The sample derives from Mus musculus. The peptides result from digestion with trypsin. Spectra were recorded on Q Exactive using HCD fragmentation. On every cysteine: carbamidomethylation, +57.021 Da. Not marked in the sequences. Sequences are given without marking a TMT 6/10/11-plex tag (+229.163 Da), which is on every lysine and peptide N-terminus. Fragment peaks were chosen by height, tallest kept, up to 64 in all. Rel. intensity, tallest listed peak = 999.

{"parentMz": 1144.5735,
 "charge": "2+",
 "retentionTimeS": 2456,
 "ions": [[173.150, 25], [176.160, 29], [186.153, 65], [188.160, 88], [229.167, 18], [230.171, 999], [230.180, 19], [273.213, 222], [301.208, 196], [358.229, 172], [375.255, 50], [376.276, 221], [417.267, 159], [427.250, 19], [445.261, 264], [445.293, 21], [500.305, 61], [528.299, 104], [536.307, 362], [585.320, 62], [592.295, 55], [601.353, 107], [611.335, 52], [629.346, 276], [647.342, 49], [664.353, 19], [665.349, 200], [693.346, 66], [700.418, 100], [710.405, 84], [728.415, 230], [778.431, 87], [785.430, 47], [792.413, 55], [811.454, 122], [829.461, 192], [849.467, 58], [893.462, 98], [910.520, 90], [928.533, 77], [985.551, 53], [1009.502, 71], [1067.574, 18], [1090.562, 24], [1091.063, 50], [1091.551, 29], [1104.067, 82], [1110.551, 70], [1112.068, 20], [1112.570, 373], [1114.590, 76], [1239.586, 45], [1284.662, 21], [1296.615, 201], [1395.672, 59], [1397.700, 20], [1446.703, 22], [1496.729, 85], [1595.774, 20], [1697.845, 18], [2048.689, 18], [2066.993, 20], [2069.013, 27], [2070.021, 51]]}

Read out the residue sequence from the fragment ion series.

In neutral form, the 2+ precursor at m/z 1144.5735 has a mass of 2287.132 Da.

We read the y series from the C-terminus, starting from water plus a proton (19.018):
y1 376.276: +357.258 = K(+229.16)
y2 536.307: +160.031 = C(+57.02)
y3 665.349: +129.042 = E
y4 778.431: +113.082 = L/I
y5 849.467: +71.036 = A
y6 1009.502: +160.035 = C(+57.02)
y7 1110.551: +101.049 = T
y8 1239.586: +129.035 = E
y9 1296.615: +57.029 = G
y10 1395.672: +99.057 = V
y11 1496.729: +101.057 = T
From the final y ion to the full peptide (MH+): 791.41 = residues left unassigned

b-ion series, N-terminus onward, starting at 1.007 (a proton):
b1 301.208: +300.201 = A with the terminal +229.16
b2 358.229: +57.021 = G
b3 445.261: +87.032 = S
b4 592.295: +147.034 = M(+15.99)
b5 693.346: +101.051 = T
b6 792.413: +99.067 = V
b7 893.462: +101.049 = T

The matched peptide is AGSM(+15.99)TVTVGETCALECK, calculated mass 2287.126 Da. These steps cannot tell L from I.

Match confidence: secure
Interpreted peaks:
376.28: y_1
536.31: y_2
665.35: y_3
778.43: y_4
849.47: y_5
1009.50: y_6
1110.55: y_7
1239.59: y_8
1296.62: y_9
1395.67: y_10
1496.73: y_11
301.21: b_1
358.23: b_2
445.26: b_3
592.30: b_4
693.35: b_5
792.41: b_6
893.46: b_7
647.34: y_3-H2O
427.25: b_3-H2O
528.30: b_4-CH4SO
629.35: b_5-CH4SO
728.42: b_6-CH4SO
829.46: b_7-CH4SO
928.53: b_8-CH4SO
985.55: b_9-CH4SO
1114.59: b_10-CH4SO
1446.70: b_13-CH4SO
273.21: a_1
417.27: a_3
1112.57: precursor-CH4SO 2+
230.17: intact tag